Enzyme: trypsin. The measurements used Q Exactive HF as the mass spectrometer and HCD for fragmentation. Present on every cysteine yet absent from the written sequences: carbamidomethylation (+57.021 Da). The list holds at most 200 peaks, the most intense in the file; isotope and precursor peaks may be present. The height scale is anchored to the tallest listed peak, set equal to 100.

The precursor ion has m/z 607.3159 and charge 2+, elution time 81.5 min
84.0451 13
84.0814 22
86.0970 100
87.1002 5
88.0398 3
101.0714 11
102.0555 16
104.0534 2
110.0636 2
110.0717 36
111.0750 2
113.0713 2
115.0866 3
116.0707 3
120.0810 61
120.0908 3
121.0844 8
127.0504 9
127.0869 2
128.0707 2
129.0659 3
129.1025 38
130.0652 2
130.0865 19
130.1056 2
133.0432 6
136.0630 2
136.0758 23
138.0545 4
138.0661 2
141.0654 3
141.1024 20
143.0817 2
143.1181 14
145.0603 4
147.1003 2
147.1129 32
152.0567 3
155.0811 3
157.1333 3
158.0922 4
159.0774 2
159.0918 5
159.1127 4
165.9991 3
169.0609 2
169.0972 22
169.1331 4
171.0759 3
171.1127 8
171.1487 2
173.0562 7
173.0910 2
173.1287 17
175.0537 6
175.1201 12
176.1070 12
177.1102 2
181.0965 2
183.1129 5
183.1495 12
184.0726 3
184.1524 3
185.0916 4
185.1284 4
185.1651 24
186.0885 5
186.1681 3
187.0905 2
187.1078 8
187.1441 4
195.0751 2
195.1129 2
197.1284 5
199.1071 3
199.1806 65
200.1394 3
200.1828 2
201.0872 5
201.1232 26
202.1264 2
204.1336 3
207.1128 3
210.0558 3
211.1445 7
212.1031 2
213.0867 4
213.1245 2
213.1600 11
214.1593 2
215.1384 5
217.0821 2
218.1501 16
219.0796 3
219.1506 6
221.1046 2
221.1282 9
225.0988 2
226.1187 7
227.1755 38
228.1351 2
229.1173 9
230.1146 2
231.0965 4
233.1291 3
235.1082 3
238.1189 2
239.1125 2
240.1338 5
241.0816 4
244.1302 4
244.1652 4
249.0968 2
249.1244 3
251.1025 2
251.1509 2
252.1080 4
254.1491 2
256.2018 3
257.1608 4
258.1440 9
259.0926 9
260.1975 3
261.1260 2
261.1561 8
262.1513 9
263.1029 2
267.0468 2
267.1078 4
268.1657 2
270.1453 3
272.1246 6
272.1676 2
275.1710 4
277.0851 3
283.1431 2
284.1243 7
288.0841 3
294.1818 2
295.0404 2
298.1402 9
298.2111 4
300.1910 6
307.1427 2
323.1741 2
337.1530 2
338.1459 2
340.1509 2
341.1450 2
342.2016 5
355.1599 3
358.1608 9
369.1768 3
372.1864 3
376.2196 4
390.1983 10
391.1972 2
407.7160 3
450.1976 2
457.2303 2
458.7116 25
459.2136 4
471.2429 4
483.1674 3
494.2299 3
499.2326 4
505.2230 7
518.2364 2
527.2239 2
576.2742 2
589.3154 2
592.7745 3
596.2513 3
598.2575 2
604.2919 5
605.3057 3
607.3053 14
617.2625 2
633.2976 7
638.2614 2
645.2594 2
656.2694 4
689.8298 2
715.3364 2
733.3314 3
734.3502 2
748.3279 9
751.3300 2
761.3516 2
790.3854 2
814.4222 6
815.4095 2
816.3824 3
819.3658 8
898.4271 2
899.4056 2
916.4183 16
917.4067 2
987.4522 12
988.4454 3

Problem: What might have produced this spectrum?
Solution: LIAPADGWENK
ID confidence: very high, 99%

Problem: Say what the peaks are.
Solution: 147.1129 (y1), 261.1561 (y2), 390.1983 (y3), 576.2742 (y4), 633.2976 (y5), 748.3279 (y6), 819.3658 (y7), 916.4183 (y8), 458.7116 (y8^2), 987.4522 (y9), 494.2299 (y9^2), 227.1755 (b2), 298.2111 (b3), 129.1025 (y1-18), 130.0865 (y1-17), 244.1302 (y2-17), 372.1864 (y3-18), 450.1976 (y8-17^2), 199.1806 (a2), 240.1338 (internal APA), 284.1243 (internal PAD), 341.1450 (internal PADG), 355.1599 (internal APAD), 527.2239 (internal PADGW), 656.2694 (internal PADGWE), 84.0451 (imm E-18), 84.0814 (imm K-17), 86.0970 (imm L/I), 88.0398 (imm D), 102.0555 (imm E), 159.0918 (imm W), 87.1002 (imm L/I isotope), 130.1056 (y1-18 isotope), 200.1828 (a2 isotope), 459.2136 (y8^2 isotope)

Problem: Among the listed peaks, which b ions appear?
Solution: b2 and b3.

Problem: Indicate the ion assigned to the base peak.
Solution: m/z 86.0970 is assigned as imm L/I, that is, the immonium ion of leucine or isoleucine.